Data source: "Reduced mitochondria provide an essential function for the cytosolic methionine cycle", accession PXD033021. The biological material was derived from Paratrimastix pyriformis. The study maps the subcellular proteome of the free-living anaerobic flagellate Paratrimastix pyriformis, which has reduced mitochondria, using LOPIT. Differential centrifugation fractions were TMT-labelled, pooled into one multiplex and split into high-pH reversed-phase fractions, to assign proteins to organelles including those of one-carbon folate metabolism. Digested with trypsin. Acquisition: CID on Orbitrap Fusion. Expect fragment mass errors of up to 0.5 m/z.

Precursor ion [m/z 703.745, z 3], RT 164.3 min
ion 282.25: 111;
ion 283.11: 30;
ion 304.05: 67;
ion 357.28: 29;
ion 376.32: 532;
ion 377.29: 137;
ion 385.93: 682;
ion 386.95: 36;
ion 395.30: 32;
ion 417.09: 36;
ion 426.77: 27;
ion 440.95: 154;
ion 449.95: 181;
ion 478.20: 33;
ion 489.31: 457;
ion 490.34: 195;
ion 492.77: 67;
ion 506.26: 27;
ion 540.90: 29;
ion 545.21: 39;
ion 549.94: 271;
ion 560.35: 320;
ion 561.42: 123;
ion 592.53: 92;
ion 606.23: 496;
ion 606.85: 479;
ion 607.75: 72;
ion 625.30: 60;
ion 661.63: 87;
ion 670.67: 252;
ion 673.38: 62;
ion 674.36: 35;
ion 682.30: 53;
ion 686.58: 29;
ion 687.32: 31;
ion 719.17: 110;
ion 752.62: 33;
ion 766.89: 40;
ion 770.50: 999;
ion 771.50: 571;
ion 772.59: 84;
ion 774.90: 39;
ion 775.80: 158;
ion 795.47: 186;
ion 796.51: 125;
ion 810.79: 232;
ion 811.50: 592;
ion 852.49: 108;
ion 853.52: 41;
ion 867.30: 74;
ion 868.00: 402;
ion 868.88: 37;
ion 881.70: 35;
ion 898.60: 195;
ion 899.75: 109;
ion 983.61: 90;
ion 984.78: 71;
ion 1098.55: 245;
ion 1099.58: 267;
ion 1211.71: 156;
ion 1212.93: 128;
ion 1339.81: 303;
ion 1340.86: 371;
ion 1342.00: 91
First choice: [+229.1629]-FTFGLGMDIQPLALK[+229.1629]
Reliability: 99%
Formula: C94[13C]8H163N19[15N]2O24S
Calculated mass: 2108.2110 Da
Cleavages seen: 13 of 14
Species: Paratrimastix pyriformis
Observed mass: 2108.213 Da
Assigned peaks: [(770.50, "y5"), (385.93, "y5++"), (771.50, "y5 iso1"), (376.32, "y1"), (606.23, "b9++"), (489.31, "y2"), (560.35, "y3"), (1339.81, "b10"), (549.94, "b8++"), (670.67, "b10++"), (1098.55, "b8"), (810.79, "b13++"), (490.34, "y2 iso1"), (898.60, "y6"), (795.47, "b5"), (449.95, "y6++"), (775.80, "b12++"), (1211.71, "b9"), (561.42, "y3 iso1"), (719.17, "b11++"), (899.75, "y6 iso1"), (852.49, "b6"), (983.61, "b7"), (661.63, "b10-H2O++"), (984.78, "b7 iso1"), (673.38, "y4"), (625.30, "b3"), (682.30, "b4"), (853.52, "b6 iso1"), (674.36, "y4 iso1"), (478.20, "b2"), (752.62, "y5-H2O"), (540.90, "b8-H2O++"), (506.26, "y7++")]